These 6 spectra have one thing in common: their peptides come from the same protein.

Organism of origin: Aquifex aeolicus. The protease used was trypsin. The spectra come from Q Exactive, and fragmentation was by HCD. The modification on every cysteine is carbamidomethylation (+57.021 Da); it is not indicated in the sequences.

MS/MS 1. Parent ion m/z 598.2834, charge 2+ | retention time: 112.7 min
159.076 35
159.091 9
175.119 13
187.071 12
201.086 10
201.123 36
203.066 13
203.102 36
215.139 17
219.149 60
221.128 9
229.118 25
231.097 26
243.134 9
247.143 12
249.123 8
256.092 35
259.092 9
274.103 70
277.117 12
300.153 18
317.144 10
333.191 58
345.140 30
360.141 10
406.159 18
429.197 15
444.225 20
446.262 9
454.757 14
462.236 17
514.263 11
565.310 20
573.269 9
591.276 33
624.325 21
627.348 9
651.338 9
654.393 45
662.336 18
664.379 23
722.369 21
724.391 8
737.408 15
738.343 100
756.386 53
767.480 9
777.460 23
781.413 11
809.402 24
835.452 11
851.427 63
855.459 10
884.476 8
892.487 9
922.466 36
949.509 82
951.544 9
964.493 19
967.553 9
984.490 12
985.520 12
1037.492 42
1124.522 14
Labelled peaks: [(333.19, "y2"), (462.24, "y3"), (591.28, "y4"), (738.34, "y5"), (851.43, "y6"), (922.47, "y7"), (1037.49, "y8"), (1124.52, "y9"), (159.08, "b2"), (274.10, "b3"), (345.14, "b4"), (444.23, "y3-H2O"), (573.27, "y4-H2O"), (256.09, "b3-H2O"), (317.14, "a4"), (300.15, "internal-DAL"), (406.16, "internal-FEE"), (159.09, "imm(W)")]
Possible identities:
* ASDALFEEWK - very high, 99%

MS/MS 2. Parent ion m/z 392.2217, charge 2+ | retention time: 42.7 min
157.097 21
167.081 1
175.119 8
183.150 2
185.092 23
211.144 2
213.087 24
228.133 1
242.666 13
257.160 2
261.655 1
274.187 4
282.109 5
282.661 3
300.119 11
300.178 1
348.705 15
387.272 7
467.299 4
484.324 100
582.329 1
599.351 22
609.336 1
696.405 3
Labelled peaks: [(175.12, "y1"), (274.19, "y2"), (387.27, "y3"), (484.32, "y4"), (242.67, "y4++"), (599.35, "y5"), (300.18, "y5++"), (696.41, "y6"), (348.71, "y6++"), (185.09, "b2"), (300.12, "b3"), (257.16, "y2-NH3"), (467.30, "y4-NH3"), (582.33, "y5-NH3"), (167.08, "b2-H2O"), (282.11, "b3-H2O"), (157.10, "a2"), (183.15, "internal-PL-CO"), (211.14, "internal-PL"), (213.09, "internal-PD")]
Possible identities:
* SPDPLVR - very high, 99%

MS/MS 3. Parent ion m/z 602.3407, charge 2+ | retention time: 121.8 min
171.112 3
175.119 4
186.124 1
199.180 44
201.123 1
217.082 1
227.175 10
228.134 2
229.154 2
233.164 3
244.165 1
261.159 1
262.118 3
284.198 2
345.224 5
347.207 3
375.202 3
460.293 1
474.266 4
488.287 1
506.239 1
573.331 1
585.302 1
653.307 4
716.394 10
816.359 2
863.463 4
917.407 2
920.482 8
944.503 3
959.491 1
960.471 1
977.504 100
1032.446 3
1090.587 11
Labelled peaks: [(175.12, "y1"), (345.22, "y3"), (474.27, "y4"), (716.39, "y6"), (863.46, "y7"), (920.48, "y8"), (977.50, "y9"), (1090.59, "y10"), (227.18, "b2"), (284.20, "b3"), (488.29, "b5"), (585.30, "y5-H2O"), (959.49, "y9-H2O"), (960.47, "y9-NH3"), (199.18, "a2"), (460.29, "a5"), (171.11, "internal-IG"), (228.13, "internal-IGG"), (233.16, "internal-FI-CO"), (261.16, "internal-FI"), (262.12, "internal-GGF"), (375.20, "internal-IGGF")]
Possible identities:
* IIGGFIEEGLR - very high, 99%

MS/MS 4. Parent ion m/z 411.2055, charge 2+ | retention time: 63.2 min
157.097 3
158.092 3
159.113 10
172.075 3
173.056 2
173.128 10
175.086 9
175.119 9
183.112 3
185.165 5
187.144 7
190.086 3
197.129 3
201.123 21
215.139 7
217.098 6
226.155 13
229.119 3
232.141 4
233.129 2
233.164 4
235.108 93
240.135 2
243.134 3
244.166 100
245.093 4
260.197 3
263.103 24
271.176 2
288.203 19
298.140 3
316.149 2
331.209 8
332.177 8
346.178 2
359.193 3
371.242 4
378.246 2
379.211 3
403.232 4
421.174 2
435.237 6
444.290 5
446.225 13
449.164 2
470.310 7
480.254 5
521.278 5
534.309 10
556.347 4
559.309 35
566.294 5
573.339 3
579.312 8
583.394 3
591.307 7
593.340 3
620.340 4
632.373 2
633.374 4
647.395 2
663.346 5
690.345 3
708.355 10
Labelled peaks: [(244.17, "y2"), (359.19, "y3"), (446.23, "y4"), (559.31, "y5"), (263.10, "b2"), (226.16, "y2-H2O"), (245.09, "b2-H2O"), (235.11, "a2"), (173.13, "internal-LS-CO"), (183.11, "internal-LS-H2O"), (201.12, "internal-LS"), (298.14, "internal-LSD-H2O"), (316.15, "internal-LSD")]
Possible identities:
* DFLSDPK - high, 95%

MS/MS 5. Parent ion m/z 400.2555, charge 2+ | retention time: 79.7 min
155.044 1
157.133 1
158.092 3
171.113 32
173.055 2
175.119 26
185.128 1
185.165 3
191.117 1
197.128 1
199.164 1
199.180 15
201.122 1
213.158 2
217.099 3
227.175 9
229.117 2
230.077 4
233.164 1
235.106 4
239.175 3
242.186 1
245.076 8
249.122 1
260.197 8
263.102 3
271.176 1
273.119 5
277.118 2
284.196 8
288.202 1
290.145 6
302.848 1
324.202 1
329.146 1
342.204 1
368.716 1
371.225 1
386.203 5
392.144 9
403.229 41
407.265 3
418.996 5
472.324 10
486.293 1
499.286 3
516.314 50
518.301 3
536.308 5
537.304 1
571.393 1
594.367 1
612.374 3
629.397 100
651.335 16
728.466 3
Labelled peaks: [(175.12, "y1"), (290.15, "y2"), (403.23, "y3"), (516.31, "y4"), (629.40, "y5"), (728.47, "y6"), (171.11, "b2"), (284.20, "b3"), (158.09, "y1-NH3"), (273.12, "y2-NH3"), (386.20, "y3-NH3"), (499.29, "y4-NH3"), (612.37, "y5-NH3"), (185.17, "internal-VL-CO"), (199.18, "internal-LL-CO"), (201.12, "internal-LD-CO"), (213.16, "internal-VL"), (227.18, "internal-LL"), (229.12, "internal-LD"), (342.20, "internal-LLD")]
Possible identities:
* AVLLLDR - very high, 99%

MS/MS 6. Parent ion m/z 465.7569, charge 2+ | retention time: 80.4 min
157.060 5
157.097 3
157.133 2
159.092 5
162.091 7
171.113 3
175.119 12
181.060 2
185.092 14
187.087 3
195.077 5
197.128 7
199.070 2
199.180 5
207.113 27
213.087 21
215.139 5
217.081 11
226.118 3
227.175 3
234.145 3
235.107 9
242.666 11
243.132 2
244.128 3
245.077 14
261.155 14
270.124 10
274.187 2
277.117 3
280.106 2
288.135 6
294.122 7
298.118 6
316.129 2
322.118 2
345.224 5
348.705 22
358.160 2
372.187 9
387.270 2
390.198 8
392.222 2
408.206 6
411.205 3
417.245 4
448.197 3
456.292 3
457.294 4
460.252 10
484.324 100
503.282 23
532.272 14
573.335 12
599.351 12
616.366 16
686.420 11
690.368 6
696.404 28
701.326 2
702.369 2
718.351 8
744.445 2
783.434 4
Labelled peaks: [(175.12, "y1"), (274.19, "y2"), (387.27, "y3"), (484.32, "y4"), (242.67, "y4++"), (599.35, "y5"), (696.40, "y6"), (348.71, "y6++"), (783.43, "y7"), (392.22, "y7++"), (235.11, "b2"), (207.11, "a2"), (157.10, "internal-SP-CO"), (185.09, "internal-SP"), (213.09, "internal-PD")]
Possible identities:
* FSPDPLVR - very high, 99%

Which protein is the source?
Uncharacterized protein (aq_199, O66578).

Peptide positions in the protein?
DFLSDPK (75-81), FSPDPLVR (115-122), SPDPLVR (116-122), AVLLLDR (135-141), ASDALFEEWK (223-232), IIGGFIEEGLR (240-250).

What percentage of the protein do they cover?
Residues covered: 43; residues in the protein: 407; coverage: 11%.